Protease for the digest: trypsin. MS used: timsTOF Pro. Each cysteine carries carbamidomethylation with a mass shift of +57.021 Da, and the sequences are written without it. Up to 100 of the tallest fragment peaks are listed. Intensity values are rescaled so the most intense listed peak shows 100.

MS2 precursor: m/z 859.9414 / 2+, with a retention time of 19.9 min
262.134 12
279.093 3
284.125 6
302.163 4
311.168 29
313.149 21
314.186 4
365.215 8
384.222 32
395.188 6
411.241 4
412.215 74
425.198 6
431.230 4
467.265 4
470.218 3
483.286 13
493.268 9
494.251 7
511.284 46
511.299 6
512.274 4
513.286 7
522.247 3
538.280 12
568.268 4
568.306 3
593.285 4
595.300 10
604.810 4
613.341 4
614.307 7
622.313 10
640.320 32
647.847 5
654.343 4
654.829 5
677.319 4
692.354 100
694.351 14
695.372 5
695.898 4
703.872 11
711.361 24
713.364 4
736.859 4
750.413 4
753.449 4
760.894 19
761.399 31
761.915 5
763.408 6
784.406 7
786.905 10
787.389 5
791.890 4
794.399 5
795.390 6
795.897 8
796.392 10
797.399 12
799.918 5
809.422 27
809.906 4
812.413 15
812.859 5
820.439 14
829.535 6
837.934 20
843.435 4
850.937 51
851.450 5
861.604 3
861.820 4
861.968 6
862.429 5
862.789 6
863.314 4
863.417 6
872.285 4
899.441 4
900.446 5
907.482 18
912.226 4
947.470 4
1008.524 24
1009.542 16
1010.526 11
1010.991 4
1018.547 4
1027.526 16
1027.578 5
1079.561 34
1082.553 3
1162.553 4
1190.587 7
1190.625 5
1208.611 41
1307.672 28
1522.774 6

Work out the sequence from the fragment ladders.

For the precursor at m/z 859.9414 in charge state 2+, the neutral mass is 1717.868 Da.

The y series is read from the C-terminus and starts from water plus a proton (19.018):
y2 262.134: +243.116 = a gap that could be D + K, or G + W, or R + S
y3 425.198: +163.064 = Y
y4 538.280: +113.082 = L/I
y5 595.300: +57.020 = G
y6 692.354: +97.054 = P
y7 820.439: +128.085 = K
y8 907.482: +87.043 = S
y9 1008.524: +101.042 = T
y10 1079.561: +71.037 = A
y11 1208.611: +129.050 = E
y12 1307.672: +99.061 = V
From the last y ion to the intact peptide (MH+): 411.20 = an unresolved gap

The b ions, taken from the N-terminus, build up from a proton (1.007):
b 313.149: +312.142 = an unresolved gap
b 412.215: +99.066 = V
b 511.284: +99.069 = V
b 640.320: +129.036 = E
b 711.361: +71.041 = A
b 812.413: +101.052 = T
b 899.441: +87.028 = S
b 1027.526: +128.085 = K

Result: {312.142}VVEATSKPGLY{243.116}, incomplete where a mass is shown. I and L are not distinguished.

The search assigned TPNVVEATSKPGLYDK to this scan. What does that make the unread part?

The gap of 312.142 is TPN, calculated 312.143.
The gap of 243.116 is DK, calculated 243.122.
Peptide mass: 1717.889 Da (calculated).

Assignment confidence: 99%
Interpreted peaks: y6 (692.354), b4 (412.215), parent-H2O^2 (850.937), b5 (511.284), y11 (1208.611), y10 (1079.561), b6 (640.320), a4 (384.222), y14^2 13C (761.399), int(PNV) (311.168), y12 (1307.672), y15^2 (809.422), y9 (1008.524), b7 (711.361), b3 (313.149), y14^2 (760.894), y8 (907.482), b10 (1027.526), b8 (812.413), y7 (820.439), a5 (483.286), y2 (262.134), y4 (538.280), y13^2 (703.872), b6-H2O (622.313), y5 (595.300), b5-H2O (493.268), b5-NH3 (494.251), y11-H2O (1190.587), y3 (425.198), b4-NH3 (395.188), b8-NH3 (795.390), b8-H2O (794.399), b13^2 (647.847), b9 13C (900.446), y11^2 (604.810), b9 (899.441), y12^2 (654.343), int(YD) (279.093)